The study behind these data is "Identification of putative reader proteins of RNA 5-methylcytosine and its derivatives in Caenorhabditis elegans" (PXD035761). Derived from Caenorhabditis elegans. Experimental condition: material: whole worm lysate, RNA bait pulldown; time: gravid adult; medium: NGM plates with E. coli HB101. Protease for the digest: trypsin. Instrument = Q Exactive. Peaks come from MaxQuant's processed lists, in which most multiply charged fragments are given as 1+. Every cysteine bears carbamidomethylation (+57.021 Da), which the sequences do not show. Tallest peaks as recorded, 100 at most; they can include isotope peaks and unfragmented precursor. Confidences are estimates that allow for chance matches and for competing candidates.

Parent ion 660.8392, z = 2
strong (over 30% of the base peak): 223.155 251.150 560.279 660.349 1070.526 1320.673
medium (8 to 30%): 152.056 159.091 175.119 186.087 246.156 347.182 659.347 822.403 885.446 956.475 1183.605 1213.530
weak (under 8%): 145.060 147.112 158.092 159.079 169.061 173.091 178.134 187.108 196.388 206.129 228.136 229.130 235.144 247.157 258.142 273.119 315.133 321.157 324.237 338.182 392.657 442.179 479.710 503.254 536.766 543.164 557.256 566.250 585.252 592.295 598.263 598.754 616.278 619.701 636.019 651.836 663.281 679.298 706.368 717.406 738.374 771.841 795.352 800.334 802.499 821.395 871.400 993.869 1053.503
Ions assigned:
y1 175.12
y2 338.18
y6 738.37
y7 885.45
y8 956.48
y9 1070.53
y10 1183.61
b2 251.15
y1-NH3 158.09
y2-NH3 321.16
y9-NH3 1053.50
b3-H2O 347.18
a2 223.16
p-H2O(2+) 651.84
p 1320.67
int NA 186.09
int LN 228.14
Candidates:
1. HLNAFSEALYR (almost certain, 99%)
PTMs: none; Theoretical neutral mass: 1319.6622 Da; Mass error: +1.2 ppm; Explained intensity: 47%; Bond coverage: 7 of 10; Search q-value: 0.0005; Protein's organism: Caenorhabditis elegans; Stretches of unproven order: S6-L9